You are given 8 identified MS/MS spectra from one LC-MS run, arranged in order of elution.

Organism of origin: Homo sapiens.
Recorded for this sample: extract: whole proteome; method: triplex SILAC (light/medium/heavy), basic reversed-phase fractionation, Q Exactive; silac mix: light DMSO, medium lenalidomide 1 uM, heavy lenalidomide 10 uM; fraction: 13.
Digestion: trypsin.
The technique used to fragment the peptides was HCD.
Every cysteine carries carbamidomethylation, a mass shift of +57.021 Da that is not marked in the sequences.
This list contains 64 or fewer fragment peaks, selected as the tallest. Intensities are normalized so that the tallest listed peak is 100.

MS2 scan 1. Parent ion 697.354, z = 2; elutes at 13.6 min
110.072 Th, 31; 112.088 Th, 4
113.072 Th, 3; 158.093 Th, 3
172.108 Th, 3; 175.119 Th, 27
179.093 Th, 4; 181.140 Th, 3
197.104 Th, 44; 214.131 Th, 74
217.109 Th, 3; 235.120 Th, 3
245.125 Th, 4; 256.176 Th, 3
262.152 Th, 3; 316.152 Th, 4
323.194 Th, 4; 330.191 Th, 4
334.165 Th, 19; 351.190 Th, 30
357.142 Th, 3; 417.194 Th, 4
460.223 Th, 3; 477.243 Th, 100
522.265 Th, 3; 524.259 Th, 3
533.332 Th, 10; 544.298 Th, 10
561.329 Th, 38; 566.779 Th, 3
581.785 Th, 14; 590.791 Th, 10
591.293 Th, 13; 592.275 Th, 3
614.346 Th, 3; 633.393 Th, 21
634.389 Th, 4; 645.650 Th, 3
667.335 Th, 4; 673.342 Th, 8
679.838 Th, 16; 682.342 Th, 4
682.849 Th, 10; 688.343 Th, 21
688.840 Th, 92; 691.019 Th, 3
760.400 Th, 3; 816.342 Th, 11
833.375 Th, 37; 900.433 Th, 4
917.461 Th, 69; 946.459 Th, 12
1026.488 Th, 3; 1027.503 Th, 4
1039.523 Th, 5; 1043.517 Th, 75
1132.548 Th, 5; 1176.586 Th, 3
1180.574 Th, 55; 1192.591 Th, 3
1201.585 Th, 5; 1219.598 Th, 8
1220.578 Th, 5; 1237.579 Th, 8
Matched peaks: y4 477.243, parent-NH3++ 688.840, y10 1043.517, b2 214.131, b9 917.461, y11 1180.574, b2-NH3 197.104, b5 561.329, y8 833.375, Imm-H 110.072, b3 351.190, y1 175.119, parent-H2O++ 688.343, b3-NH3 334.165, y11-H2O++ 581.785, y11++ M+1 591.293, y9 946.459, y8-NH3 816.342, b5-NH3 544.298, y11++ 590.791, a5 533.332, b12 1219.598, b12-H2O 1201.585, b11 1132.548, y8++ 417.194, a3 323.194, Imm-R-NH3 112.088, b9-NH3 900.433, y2-NH3 245.125, y10++ 522.265, b11++ 566.779, y2 262.152, int HP 235.120, y10-NH3 1026.488, y5 592.275, y1-NH3 158.093, int PGSD 357.142
Candidate: GRHPLPGSDSQSR
Assignment confidence: 99%
Alternative assignments: none
Neutral mass: 1392.693 Da

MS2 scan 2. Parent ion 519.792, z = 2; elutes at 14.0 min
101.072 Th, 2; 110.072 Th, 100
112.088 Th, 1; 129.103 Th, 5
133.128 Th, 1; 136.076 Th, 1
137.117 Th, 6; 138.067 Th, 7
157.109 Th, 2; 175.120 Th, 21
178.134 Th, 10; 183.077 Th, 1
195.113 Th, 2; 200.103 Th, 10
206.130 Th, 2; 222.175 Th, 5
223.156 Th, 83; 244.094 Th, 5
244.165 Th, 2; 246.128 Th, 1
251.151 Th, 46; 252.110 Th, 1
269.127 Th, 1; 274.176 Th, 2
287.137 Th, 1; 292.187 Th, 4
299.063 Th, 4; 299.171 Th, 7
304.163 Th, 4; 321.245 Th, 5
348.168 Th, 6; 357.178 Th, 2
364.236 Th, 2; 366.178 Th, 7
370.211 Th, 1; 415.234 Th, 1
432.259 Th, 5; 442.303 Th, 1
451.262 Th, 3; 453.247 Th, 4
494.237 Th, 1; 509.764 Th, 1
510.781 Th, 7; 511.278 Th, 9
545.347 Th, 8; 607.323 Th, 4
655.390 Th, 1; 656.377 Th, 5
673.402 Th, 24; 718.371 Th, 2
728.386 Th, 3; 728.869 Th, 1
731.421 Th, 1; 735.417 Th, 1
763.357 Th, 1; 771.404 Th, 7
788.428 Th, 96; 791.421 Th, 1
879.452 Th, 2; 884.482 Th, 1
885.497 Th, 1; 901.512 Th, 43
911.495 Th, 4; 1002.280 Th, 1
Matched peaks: Imm-H 110.072, y6 788.428, a2 223.156, b2 251.151, y7 901.512, y5 673.402, y1 175.120, parent-NH3++ 511.278, y4 545.347, parent-H2O++ 510.781, y6-NH3 771.404, b3 366.178, b3-H2O 348.168, y3 432.259, y5-NH3 656.377, int DQ 244.094, y2 304.163, b5 607.323, y7++ 451.262, int IDQ 357.178, y1-H2O 157.109, Imm-Q 101.072, b4 494.237, y7-NH3 884.482, y5-H2O 655.390, b6 735.417, y3-NH3 415.234, Imm-R-NH3 112.088, y2-NH3 287.137
Candidate: HIDQLKER
Assignment confidence: 99%
Alternative assignments: none
Neutral mass: 1037.569 Da

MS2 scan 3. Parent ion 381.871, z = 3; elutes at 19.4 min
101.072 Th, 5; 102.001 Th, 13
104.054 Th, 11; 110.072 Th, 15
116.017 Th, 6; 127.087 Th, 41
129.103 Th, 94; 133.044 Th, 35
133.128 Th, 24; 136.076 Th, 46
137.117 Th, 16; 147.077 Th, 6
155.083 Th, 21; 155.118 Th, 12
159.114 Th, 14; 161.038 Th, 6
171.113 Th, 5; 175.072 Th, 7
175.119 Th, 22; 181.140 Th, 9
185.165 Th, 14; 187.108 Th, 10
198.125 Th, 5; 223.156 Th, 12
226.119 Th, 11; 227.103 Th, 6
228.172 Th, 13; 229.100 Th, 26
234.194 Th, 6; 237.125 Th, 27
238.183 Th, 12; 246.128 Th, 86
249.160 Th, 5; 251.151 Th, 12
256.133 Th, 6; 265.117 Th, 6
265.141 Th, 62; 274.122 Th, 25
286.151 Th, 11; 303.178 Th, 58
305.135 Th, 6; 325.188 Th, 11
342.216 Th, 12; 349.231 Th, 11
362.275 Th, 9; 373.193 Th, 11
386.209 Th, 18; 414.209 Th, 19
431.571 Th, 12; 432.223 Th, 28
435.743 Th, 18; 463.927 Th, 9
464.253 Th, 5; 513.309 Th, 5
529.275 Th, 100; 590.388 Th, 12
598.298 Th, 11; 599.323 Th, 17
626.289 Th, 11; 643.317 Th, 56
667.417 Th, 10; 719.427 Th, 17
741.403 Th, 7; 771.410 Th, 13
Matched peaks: y4 529.275, a2 246.128, y4++ 265.141, y2 303.178, y5 643.317, a1 133.044, y3 432.223, b2 274.122, y1 175.119, y3-H2O 414.209, y7++ 435.743, y6++ 386.209, int VK 228.172, y6 771.410, int VKN 342.216, b4++ 251.151, b5-NH3 598.298, y5-NH3 626.289, b3 373.193, y2-NH3 286.151, y4-H2O++ 256.133, int PE 227.103, Imm-Q 101.072
Candidate: CLVKNPEQR
Assignment confidence: 99%
Alternative assignments: none
Neutral mass: 1142.591 Da

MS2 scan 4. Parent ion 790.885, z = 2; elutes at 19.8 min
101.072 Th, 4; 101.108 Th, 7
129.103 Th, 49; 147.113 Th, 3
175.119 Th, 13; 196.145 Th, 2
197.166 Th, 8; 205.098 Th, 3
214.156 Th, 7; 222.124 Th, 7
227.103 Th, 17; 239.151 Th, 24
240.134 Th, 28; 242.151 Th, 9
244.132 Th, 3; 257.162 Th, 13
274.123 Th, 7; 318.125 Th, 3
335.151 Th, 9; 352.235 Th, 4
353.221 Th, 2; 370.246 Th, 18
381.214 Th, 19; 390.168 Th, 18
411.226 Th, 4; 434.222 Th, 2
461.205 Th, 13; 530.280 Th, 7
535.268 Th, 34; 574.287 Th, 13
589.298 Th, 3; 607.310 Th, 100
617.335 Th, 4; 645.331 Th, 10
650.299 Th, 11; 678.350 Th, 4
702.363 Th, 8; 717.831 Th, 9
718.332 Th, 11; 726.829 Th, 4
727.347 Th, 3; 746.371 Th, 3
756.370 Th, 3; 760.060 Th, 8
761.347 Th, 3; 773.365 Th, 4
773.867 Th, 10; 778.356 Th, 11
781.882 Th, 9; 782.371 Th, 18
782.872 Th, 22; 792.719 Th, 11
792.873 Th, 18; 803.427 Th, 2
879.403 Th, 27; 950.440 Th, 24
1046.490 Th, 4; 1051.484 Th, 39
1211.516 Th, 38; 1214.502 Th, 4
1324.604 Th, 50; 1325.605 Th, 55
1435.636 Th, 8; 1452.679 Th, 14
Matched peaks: y11 M+1 1325.605, y11 1324.604, y9 1051.484, y10 1211.516, y4 535.268, b2-NH3 240.134, y7 879.403, b2-H2O 239.151, y8 950.440, parent-NH3++ M+1 782.872, b3 370.246, parent-NH3++ 782.371, b2 257.162, y1 175.119, y5 650.299, y12-H2O++ M+1 718.332, y6 778.356, int QL 242.151, y12-H2O++ 717.831, parent-H2O++ 781.882, y2 335.151, b6 702.363, y12-NH3 1435.636, a1 101.108, int QL-CO 214.156, b4 530.280, int LC 274.123, b9 1046.490, Imm-Q 101.072, y12++ 726.829, b3-H2O 352.235, y2-NH3 318.125, y3 434.222, b3-NH3 353.221
Candidate: KQLCTATQDTVCR
Assignment confidence: 99%
Alternative assignments: none
Neutral mass: 1579.755 Da

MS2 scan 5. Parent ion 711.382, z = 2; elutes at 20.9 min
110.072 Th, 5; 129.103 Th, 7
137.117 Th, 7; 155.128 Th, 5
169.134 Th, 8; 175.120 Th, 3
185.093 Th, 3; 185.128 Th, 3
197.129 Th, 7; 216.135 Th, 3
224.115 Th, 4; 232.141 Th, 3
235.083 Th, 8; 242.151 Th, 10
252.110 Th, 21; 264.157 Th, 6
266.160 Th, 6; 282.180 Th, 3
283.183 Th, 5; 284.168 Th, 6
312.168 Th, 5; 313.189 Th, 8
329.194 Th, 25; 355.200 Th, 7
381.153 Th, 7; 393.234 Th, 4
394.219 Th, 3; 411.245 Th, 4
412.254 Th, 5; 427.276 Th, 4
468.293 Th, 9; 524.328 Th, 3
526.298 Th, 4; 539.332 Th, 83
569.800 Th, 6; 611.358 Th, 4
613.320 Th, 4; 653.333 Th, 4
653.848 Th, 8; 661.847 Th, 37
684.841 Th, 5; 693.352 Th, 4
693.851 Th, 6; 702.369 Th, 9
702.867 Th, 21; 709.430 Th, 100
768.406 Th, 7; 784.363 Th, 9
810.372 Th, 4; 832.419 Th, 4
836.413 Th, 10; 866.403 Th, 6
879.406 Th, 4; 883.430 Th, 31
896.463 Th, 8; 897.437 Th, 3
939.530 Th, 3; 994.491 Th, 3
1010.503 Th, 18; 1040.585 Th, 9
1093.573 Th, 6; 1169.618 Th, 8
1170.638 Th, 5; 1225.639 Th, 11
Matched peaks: y5 539.332, y12++ 661.847, b8 883.430, y3 329.194, parent-NH3++ 702.867, y9 1010.503, y11 1225.639, parent-H2O++ 702.369, int PSK 313.189, a2 169.134, y8 896.463, b2 197.129, b7 768.406, b10 1093.573, b8-NH3 866.403, y10++ 569.800, b4 412.254, y3-NH3 312.168, y11++ 613.320, y12-NH3++ 653.333, b5 526.298, int PS 185.093, int SK 216.135, y2 232.141, y1 175.120
Candidate: VPSKNQNDPLPGR
Assignment confidence: 99%
Alternative assignments: none
Neutral mass: 1420.749 Da

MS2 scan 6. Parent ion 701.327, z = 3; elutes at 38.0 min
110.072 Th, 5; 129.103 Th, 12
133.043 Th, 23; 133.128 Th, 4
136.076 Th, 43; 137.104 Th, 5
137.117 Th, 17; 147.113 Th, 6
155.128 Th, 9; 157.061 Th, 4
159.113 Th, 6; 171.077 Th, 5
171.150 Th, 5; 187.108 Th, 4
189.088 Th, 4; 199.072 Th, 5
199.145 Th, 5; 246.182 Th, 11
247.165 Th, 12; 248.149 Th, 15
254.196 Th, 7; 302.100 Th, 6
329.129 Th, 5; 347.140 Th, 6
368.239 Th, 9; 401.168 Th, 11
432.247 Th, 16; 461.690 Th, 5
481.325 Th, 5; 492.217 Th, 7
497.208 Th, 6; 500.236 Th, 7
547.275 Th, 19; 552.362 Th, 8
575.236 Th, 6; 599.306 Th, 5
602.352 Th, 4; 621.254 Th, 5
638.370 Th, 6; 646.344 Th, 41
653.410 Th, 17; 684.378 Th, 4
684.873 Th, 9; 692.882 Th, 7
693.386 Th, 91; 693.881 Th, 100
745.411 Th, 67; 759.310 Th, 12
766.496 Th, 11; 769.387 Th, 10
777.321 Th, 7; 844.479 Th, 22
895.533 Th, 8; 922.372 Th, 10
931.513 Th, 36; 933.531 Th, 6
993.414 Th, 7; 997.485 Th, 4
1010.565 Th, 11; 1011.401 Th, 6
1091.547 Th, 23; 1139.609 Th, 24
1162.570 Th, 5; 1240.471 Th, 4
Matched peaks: y7 745.411, Imm-Y 136.076, y6 646.344, y9 931.513, Imm-C(cam) 133.043, y10 1091.547, y8 844.479, y5 547.275, y4 432.247, b7-H2O 759.310, y1-H2O 129.103, y2 246.182, int VDGE 401.168, b8-H2O 922.372, b9-H2O 993.414, b7 777.321, y1 147.113, int DGE 302.100, int SV-CO 159.113, int CSV 347.140, b9-H2O++ 497.208, int VV 199.145, b8-H2O++ 461.690, y11 1162.570, int CSV-H2O 329.129, int VV-CO 171.150, b2-H2O 199.072, a2 189.088, int SV 187.108, b11-H2O 1240.471
Candidate: ESSKQGCYACSVVVDGEVK
Assignment confidence: 99%
Alternative assignments: none
Neutral mass: 2100.959 Da

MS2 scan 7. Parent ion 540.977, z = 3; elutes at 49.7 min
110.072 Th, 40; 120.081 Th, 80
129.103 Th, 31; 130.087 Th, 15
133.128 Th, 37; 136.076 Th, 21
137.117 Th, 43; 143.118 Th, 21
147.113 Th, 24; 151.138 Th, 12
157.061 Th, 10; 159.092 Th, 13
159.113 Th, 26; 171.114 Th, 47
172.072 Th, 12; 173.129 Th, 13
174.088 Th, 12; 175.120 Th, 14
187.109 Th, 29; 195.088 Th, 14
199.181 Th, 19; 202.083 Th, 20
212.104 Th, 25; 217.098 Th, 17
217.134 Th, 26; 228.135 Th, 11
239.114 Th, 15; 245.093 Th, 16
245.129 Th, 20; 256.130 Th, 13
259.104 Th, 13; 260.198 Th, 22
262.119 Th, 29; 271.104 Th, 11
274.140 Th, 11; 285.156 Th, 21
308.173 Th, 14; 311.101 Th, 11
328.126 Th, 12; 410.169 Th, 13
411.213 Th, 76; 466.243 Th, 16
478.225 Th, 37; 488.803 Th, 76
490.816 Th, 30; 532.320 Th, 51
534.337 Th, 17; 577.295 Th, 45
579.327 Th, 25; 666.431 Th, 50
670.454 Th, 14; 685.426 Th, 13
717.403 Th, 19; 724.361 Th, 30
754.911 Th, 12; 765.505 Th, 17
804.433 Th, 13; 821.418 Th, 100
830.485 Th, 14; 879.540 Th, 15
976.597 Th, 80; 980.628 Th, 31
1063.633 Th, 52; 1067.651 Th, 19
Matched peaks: y9 976.597, y9++ 488.803, y10 1063.633, y10++ 532.320, y6 666.431, b2 171.114, Imm-H 110.072, y1-H2O 129.103, b8-H2O 724.361, y1 147.113, y2 260.198, b3 285.156, a2 143.118, y7 765.505, y8 879.540, y1-NH3 130.087, int GHL 308.173, int GNS 259.104, int SSV-H2O 256.130, int SSV 274.140
Candidate: LGNSSVSPNVGHLVLK
Assignment confidence: 99%
Alternative assignments: none
Neutral mass: 1619.909 Da

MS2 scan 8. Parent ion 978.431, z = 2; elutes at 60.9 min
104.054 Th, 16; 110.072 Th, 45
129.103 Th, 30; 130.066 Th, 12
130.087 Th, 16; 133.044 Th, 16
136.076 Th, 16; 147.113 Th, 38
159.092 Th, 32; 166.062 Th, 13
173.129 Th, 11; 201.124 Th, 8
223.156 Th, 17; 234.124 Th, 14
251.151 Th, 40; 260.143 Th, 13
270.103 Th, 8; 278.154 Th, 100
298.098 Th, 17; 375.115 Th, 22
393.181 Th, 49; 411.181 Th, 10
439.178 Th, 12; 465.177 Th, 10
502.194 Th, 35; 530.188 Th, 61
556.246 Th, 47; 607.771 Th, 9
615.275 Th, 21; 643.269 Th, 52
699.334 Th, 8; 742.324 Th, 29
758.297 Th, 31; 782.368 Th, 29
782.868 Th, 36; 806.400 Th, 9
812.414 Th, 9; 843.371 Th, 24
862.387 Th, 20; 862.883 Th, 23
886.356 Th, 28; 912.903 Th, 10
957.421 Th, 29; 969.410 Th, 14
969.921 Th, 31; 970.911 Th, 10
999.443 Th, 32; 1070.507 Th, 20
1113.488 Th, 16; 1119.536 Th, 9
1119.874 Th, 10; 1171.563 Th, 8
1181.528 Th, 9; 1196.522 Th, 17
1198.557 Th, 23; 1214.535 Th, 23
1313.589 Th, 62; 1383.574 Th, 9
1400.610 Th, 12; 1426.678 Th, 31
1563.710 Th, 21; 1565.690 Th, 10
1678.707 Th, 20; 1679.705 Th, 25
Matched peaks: y2 278.154, y10 1313.589, b4 530.188, b5 643.269, y3 393.181, y4 556.246, Imm-H 110.072, int HI 251.151, y1 147.113, y12++ M+1 782.868, a4 502.194, b8 999.443, Imm-W 159.092, b6 758.297, y11 1426.678, parent-NH3++ 969.921, y1-H2O 129.103, y7 957.421, y5 742.324, y12++ 782.368, b7 886.356, b13 M+1 1679.705, y6 843.371, y9 1198.557, b10 1214.535, y13++ M+1 862.883, b3-H2O 375.115, a5 615.275, b13 1678.707, y8 1070.507, y13++ 862.387, b10-H2O 1196.522, int CH 298.098, int HI-CO 223.156, Imm-C(cam) 133.044, y1-NH3 130.087, Imm-M 104.054, Imm-Y 136.076, b9 1113.488, y2-H2O 260.143, b11 1400.610, int CHI 411.181, y14++ 912.903, int WYD 465.177, y9-NH3 1181.528, b11-NH3 1383.574, b10++ 607.771, int CH-CO 270.103
Candidate: MTCHIDQLNTWYDMK
Assignment confidence: 99%
Alternative assignments: none
Neutral mass: 1954.847 Da